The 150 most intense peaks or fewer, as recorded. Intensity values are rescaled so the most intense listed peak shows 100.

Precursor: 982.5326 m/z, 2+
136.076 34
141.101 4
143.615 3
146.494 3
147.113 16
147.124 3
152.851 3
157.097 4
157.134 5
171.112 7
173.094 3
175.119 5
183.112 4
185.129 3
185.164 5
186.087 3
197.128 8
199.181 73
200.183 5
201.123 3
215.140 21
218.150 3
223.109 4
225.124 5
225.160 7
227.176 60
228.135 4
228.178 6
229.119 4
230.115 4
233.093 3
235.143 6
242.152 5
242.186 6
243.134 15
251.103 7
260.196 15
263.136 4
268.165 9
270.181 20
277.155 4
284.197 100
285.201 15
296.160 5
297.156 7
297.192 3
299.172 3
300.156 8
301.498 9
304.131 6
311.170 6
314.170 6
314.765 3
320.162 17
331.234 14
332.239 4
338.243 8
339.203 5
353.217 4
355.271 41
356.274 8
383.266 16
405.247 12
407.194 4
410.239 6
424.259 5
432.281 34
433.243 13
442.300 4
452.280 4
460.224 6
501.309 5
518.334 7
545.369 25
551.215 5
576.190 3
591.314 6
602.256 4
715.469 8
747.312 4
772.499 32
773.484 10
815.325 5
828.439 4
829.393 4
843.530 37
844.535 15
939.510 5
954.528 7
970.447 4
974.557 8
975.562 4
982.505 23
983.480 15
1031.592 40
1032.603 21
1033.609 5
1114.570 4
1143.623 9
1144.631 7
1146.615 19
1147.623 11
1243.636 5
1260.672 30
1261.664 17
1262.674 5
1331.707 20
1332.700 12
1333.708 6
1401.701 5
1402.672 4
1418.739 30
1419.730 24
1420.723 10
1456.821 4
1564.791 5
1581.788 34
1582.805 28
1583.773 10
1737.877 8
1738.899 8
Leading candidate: IIGVYSANDGMAGGIITALK
Posterior probability: 99%
Formula: C87H146N22O27S
Explained intensity: 73%
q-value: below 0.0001
Order not shown by the fragments: G14-I15
Annotation: 147.113 = y1, 260.196 = y2, 331.234 = y3, 432.281 = y4, 545.369 = y5, 715.469 = y7, 772.499 = y8, 843.530 = y9, 974.557 = y10, 1031.592 = y11, 1146.615 = y12, 1260.672 = y13, 1331.707 = y14, 1418.739 = y15, 1581.788 = y16, 1737.877 = y18, 227.176 = b2, 284.197 = b3, 383.266 = b4, 242.186 = y2-H2O, 1243.636 = y13-NH3, 1564.791 = y16-NH3, 1401.701 = b15-H2O, 1402.672 = b15-NH3, 199.181 = a2, 355.271 = a4, 157.097 = internal GV, 157.134 = internal AL-CO, 171.112 = internal IG, 173.094 = internal TA, 185.129 = internal AL, 186.087 = internal AN, 197.128 = internal IT-H2O, 215.140 = internal IT, 223.109 = internal YS-CO, 228.135 = internal GGI, 233.093 = internal YS-H2O, 251.103 = internal YS, 270.181 = internal IGV, 299.172 = internal AGGI, 320.162 = internal GVY, 407.194 = internal GVYS, 433.243 = internal IGVY, 136.076 = immonium Y, 200.183 = a2 M+1, 228.178 = b2 M+1, 285.201 = b3 M+1, 332.239 = y3 M+1, 356.274 = a4 M+1, 844.535 = y9 M+1, 975.562 = y10 M+1, 1032.603 = y11 M+1, 1033.609 = y11 M+2, 1147.623 = y12 M+1, 1332.700 = y14 M+1, 1333.708 = y14 M+2, 1419.730 = y15 M+1, 1420.723 = y15 M+2, 1582.805 = y16 M+1

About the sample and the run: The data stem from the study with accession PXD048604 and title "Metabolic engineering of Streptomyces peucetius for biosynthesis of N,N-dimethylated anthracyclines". Species of origin: Streptomyces peucetius subsp. caesius. Peptides were generated by digestion with trypsin. For these measurements the instrument was Q Exactive HF and fragmentation was done by HCD.